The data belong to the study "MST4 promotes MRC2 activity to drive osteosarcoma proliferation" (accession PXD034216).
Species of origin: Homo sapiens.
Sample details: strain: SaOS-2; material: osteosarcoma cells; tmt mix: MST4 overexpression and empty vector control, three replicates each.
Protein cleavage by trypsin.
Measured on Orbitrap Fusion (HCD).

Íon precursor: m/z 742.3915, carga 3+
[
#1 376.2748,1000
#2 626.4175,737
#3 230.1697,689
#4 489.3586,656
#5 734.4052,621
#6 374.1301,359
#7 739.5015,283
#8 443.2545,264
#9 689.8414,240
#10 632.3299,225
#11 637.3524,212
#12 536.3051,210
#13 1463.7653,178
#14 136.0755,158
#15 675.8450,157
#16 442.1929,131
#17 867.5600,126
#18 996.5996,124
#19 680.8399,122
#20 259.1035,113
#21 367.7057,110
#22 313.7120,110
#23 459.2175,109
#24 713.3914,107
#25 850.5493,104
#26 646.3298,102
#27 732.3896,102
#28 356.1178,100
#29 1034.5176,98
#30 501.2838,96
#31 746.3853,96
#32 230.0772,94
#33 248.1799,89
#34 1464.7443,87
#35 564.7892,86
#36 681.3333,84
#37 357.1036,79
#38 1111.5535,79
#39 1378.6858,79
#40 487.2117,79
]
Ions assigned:
ion	m/z
y1 +K(tmt)	376.2748
y2 +C(cam)	536.3051
y3 +T	637.3524
y4 +P	734.4052
y4(2+)	367.7057
b3 +(tmt)-GVD	501.2838
b6(2+) +RID	443.2545
b8(2+) +EN	564.7892
b9(2+) +Y	646.3298
b10 +S	1378.6858
b10(2+)	689.8414
b11(2+) +L	746.3853
b8-NH3	1111.5535
b10-H2O(2+)	680.8399
b10-NH3(2+)	681.3333
immonium Y	136.0755
tag ion	230.1697
ID: (tmt)-GVDRIDENYSLPTC(cam)K(tmt) (confident, 99%)
Calculated monoisotopic mass: 2224.1564 Da
Mass error: -1.7 ppm
Intensity explained: 50%
Bonds covered: 9 of 14
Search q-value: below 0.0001
Source protein: SEC23-interacting protein (SEC23IP, Q9Y6Y8)
Neutral mass: 2224.153 Da